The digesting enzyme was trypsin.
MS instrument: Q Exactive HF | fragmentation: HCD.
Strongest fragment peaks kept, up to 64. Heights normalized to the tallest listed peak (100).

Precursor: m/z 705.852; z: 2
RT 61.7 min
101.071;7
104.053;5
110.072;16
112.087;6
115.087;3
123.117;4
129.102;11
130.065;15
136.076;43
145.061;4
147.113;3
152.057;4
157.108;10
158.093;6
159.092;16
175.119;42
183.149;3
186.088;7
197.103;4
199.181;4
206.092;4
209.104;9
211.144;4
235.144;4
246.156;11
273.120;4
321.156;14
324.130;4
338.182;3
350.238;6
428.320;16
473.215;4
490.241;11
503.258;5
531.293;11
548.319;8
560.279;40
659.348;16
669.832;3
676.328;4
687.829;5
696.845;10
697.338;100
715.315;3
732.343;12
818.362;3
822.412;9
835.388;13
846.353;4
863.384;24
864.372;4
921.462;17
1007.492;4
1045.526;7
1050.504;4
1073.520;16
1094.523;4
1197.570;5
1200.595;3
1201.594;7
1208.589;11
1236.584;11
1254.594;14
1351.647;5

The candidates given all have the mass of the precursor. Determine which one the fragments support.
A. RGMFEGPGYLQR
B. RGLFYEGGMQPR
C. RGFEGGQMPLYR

It's C: RGFEGGQMPLYR. Matched b and y ion counts: 4 for A, 4 for B and 12 for C.

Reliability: firm, 99%
Labelled peaks:
101.071 → Imm-Q
104.053 → Imm-M
112.087 → Imm-R-NH3
136.076 → Imm-Y
157.108 → y1-H2O
158.093 → y1-NH3
175.119 → y1
183.149 → int. PL-CO
186.088 → int. GQ
197.103 → b2-NH3
211.144 → int. PL
321.156 → y2-NH3
338.182 → y2
473.215 → b4-NH3
490.241 → b4
531.293 → y4-NH3
548.319 → y4
696.845 → prec-H2O++
697.338 → prec-NH3++
715.315 → b7-NH3
732.343 → b7
835.388 → a8
846.353 → b8-NH3
863.384 → b8
921.462 → y8
1045.526 → a10
1050.504 → y9
1073.520 → b10
1197.570 → y10
1208.589 → a11
1236.584 → b11
1254.594 → y11